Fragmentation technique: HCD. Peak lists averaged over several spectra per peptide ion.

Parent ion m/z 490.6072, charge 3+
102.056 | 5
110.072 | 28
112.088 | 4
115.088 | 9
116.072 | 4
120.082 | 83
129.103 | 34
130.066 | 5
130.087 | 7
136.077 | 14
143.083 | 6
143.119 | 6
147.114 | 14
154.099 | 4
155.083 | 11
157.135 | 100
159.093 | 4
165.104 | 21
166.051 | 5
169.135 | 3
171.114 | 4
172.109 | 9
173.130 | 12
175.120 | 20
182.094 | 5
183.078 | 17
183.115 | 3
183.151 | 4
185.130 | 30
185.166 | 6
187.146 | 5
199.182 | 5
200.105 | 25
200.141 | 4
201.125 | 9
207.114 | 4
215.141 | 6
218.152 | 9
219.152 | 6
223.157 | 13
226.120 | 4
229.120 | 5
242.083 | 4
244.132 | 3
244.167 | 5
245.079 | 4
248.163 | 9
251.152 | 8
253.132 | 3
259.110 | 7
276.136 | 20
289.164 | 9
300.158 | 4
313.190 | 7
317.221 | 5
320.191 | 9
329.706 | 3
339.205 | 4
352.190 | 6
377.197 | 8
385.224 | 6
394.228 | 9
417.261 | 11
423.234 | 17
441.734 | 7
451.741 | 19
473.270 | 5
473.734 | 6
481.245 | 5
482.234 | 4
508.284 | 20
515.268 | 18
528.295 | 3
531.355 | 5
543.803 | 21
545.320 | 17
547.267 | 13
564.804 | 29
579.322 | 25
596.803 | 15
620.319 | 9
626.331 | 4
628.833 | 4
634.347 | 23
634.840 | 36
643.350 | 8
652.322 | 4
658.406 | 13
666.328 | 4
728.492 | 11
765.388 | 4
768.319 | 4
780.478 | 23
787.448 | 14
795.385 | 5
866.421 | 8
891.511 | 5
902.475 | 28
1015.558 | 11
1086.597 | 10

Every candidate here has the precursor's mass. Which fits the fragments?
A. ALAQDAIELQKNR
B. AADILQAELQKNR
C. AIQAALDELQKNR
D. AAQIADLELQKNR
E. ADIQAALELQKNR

C
b and y ions matched in the spectrum: 12 for A, 9 for B, 18 for C, 13 for D and 9 for E.

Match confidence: firm, 99%
Peak labels: 102.056: immonium E, 112.088: immonium R-NH3, 157.135: a(2), 175.120: y(1), 185.130: b(2), 289.164: y(2), 300.158: int. ALD, 313.190: b(3), 329.706: y(5)^2+, 385.224: y(6)-H2O^2+, 394.228: y(6)^2+, 417.261: y(3), 451.741: y(7)^2+, 508.284: y(8)^2+, 528.295: y(4)-NH3, 543.803: y(9)^2+, 545.320: y(4), 579.322: y(10)^2+, 634.347: y(11)-H2O^2+, 634.840: y(11)-NH3^2+, 643.350: y(11)^2+, 658.406: y(5), 787.448: y(6), 902.475: y(7), 1015.558: y(8), 1086.597: y(9)